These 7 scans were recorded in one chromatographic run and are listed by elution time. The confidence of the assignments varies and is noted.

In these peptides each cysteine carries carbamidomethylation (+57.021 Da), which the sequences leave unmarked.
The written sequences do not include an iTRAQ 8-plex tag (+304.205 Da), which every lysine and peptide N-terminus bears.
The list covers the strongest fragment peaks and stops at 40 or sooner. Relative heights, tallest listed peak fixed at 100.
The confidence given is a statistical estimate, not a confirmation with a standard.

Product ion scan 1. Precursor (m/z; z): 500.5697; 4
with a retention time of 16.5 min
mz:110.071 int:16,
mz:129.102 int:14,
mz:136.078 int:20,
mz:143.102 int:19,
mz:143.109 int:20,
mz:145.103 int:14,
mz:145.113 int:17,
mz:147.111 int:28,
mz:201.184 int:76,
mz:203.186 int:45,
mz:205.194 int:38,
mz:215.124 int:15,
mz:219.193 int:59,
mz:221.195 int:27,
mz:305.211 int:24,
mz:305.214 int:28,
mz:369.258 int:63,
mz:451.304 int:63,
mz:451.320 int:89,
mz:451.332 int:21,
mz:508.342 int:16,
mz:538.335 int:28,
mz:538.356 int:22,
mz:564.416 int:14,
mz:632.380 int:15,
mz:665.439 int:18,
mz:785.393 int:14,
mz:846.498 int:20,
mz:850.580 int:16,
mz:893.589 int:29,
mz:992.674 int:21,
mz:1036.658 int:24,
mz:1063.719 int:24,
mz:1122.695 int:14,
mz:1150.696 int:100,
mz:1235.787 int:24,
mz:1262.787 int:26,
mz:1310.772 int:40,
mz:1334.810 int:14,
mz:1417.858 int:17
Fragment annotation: 451.320 (y1); 665.439 (y3); 1262.787 (y9); 369.258 (b1(2+)); 850.580 (b2); 1036.658 (b4); 1150.696 (b5); 1334.810 (b7); 1417.858 (b8-H2O); 1122.695 (a5); 305.211 (cleaved tag)
Plausible peptides: {"KLEGNLATLK": "40%"}
Measured neutral mass: 1998.250 Da

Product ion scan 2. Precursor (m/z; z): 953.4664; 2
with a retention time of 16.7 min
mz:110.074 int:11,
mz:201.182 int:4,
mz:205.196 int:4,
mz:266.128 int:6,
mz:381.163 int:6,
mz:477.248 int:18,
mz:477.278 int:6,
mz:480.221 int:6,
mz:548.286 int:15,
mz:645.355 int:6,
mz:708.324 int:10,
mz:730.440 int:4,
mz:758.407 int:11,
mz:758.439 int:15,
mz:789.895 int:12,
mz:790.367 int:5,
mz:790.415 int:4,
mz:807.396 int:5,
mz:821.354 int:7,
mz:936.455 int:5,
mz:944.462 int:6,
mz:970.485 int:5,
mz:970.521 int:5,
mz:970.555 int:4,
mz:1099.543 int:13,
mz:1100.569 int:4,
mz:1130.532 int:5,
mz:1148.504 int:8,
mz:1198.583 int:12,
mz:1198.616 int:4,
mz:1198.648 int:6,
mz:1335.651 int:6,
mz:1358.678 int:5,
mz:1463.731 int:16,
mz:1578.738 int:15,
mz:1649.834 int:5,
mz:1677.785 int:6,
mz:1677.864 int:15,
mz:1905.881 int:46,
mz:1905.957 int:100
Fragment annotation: no assignments
Plausible peptides: no reliable match
Measured neutral mass: 1904.918 Da

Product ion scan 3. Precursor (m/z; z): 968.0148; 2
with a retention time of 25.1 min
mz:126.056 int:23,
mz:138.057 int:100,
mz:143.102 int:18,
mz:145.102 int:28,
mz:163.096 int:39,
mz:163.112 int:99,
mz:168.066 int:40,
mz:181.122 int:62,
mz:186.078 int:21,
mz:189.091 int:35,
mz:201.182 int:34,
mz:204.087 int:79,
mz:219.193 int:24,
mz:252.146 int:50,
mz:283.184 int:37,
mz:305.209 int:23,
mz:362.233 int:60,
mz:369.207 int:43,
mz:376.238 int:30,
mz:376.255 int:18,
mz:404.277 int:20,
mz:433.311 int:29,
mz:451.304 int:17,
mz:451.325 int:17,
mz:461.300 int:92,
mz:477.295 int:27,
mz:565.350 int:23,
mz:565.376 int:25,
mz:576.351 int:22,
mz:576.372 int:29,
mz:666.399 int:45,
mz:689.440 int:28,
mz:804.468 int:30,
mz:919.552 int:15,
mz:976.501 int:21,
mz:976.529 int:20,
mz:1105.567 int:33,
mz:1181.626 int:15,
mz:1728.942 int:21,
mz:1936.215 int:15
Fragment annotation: no assignments
Plausible peptides: unidentified
Measured neutral mass: 1934.015 Da

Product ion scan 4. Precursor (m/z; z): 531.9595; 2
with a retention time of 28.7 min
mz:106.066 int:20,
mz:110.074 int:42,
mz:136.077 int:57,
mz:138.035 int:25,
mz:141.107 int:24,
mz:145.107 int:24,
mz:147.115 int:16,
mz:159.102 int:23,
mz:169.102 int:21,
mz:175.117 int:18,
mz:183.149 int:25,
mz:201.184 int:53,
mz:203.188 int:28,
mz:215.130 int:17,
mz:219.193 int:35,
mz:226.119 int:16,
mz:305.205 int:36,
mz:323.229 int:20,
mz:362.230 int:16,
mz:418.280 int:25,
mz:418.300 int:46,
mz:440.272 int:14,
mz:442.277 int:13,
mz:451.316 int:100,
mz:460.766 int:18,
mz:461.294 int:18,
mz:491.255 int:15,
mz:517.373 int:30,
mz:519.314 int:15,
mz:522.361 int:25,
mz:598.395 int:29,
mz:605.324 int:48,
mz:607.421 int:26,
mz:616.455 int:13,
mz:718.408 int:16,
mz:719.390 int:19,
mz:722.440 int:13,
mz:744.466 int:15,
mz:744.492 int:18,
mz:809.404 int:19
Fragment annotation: no assignments
Plausible peptides: not identified
Measured neutral mass: 1061.904 Da

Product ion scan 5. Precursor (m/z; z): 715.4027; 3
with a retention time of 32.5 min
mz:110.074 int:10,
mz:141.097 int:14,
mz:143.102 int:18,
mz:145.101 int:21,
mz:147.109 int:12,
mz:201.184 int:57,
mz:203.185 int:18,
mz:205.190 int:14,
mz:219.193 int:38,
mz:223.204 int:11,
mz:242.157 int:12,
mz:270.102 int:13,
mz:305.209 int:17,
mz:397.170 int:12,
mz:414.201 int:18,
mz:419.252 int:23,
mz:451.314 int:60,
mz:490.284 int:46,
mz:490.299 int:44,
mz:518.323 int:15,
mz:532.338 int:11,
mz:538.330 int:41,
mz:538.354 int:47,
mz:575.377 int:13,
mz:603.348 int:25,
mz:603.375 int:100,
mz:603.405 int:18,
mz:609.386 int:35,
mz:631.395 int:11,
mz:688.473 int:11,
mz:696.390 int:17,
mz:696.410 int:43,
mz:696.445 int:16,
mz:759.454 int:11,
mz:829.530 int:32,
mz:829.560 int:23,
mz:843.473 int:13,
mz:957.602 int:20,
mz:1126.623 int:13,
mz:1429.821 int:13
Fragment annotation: 451.314 (y1); 609.386 (y3); 696.410 (y4); 419.252 (b1); 518.323 (b2); 631.395 (b3); 759.454 (b4); 603.405 (a3); 305.209 (cleaved tag)
Plausible peptides: {"NVLQILYNGESTGK": "80%"}
Measured neutral mass: 2143.186 Da

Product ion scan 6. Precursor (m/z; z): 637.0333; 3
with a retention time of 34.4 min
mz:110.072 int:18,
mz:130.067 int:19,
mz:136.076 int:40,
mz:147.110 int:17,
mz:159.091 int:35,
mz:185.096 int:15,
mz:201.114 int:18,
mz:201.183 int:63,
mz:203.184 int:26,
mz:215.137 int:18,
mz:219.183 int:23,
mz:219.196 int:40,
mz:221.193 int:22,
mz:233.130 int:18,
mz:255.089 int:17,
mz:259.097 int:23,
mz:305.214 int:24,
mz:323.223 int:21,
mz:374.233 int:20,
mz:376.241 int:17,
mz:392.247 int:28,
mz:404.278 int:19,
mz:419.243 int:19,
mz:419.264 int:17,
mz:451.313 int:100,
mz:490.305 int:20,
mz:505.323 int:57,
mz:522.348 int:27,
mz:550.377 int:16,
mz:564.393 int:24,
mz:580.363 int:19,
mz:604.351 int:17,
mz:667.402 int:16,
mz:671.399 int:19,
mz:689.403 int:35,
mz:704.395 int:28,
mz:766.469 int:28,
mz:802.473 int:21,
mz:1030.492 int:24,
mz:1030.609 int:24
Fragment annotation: no assignments
Plausible peptides: no confident match
Measured neutral mass: 1908.078 Da

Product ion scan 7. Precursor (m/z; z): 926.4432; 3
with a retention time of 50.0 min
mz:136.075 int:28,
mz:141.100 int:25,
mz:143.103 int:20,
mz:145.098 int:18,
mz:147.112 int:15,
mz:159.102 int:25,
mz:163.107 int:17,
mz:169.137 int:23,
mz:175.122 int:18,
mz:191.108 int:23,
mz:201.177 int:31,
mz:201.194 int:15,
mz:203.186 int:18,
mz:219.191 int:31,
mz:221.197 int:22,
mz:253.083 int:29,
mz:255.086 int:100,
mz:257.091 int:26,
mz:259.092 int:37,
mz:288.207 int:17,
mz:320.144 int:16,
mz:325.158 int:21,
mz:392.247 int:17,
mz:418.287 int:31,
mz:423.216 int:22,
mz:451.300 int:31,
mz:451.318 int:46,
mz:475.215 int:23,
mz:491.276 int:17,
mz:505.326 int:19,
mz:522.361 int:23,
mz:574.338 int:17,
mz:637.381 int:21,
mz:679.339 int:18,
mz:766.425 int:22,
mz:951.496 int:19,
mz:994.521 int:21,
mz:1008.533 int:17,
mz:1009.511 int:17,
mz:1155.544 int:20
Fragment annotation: 175.122 (y1); 288.207 (y2); 392.247 (b1)
Plausible peptides: {"SAGNIVVNWFDRCNEM[+15.9949]FEIR": "30%"}
Measured neutral mass: 2776.308 Da

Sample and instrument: The material is from Arachis hypogaea. The sample: run type: fraction series; material: shell; extract: high-pH reversed-phase peptide fraction; itraq channels: mixed treatment conditions. Enzymatic digestion was performed using trypsin. The measurements were made on TripleTOF 5600.